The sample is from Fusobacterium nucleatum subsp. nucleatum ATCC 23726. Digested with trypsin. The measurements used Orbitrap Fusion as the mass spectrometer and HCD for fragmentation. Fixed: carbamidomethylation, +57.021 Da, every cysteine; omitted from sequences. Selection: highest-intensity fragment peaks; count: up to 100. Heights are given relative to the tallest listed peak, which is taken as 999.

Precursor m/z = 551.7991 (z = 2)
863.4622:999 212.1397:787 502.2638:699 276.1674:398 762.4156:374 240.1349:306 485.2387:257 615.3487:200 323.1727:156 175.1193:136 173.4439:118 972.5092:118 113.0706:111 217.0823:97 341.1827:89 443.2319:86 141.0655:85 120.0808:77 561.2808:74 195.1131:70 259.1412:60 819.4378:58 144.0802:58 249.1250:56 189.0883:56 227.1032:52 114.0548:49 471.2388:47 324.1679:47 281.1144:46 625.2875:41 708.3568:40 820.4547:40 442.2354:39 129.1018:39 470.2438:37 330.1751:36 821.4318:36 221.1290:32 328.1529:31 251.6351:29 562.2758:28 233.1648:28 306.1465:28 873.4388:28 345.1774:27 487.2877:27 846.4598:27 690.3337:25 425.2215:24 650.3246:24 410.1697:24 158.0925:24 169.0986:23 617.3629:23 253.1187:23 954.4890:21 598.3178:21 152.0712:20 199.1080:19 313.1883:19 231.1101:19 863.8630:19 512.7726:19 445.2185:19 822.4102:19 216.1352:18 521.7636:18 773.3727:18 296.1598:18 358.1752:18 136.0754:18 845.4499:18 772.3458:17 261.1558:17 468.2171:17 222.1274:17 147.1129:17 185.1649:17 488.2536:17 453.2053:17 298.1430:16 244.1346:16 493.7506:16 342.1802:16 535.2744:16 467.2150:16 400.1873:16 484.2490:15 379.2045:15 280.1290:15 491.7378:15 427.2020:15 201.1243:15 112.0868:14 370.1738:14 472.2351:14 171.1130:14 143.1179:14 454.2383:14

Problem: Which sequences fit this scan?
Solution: (+26.02)-NVTFIPETR
How sure: probable, 90%

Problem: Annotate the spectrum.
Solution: 175.1193 [y1 +R] | 276.1674 [y2 +T] | 502.2638 [y4 +PE] | 251.6351 [y4²⁺] | 615.3487 [y5 +I] | 762.4156 [y6 +F] | 863.4622 [y7 +T] | 141.0655 [b1 +(+26.02)-N] | 240.1349 [b2 +V] | 341.1827 [b3 +T] | 488.2536 [b4 +F] | 158.0925 [y1-NH3] | 259.1412 [y2-NH3] | 484.2490 [y4-H2O] | 485.2387 [y4-NH3] | 598.3178 [y5-NH3] | 845.4499 [y7-H2O] | 222.1274 [b2-H2O] | 323.1727 [b3-H2O] | 470.2438 [b4-H2O] | 113.0706 [a1] | 212.1397 [a2] | 313.1883 [a3] | 199.1080 [PE-CO internal] | 201.1243 [VT internal] | 221.1290 [TF-CO internal] | 227.1032 [PE internal] | 249.1250 [TF internal] | 328.1529 [PET internal] | 112.0868 [imm R-NH3] | 120.0808 [imm F]

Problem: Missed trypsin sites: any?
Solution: No, none.

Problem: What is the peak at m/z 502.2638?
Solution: m/z 502.2638, ion y4, the last 4 residues (PETR), charge 1+.

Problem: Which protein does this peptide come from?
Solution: Phosphoglycerate kinase (pgk, Q8RFN7), residues 87 to 95.

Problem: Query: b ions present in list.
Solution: b1, b2, b3 and b4.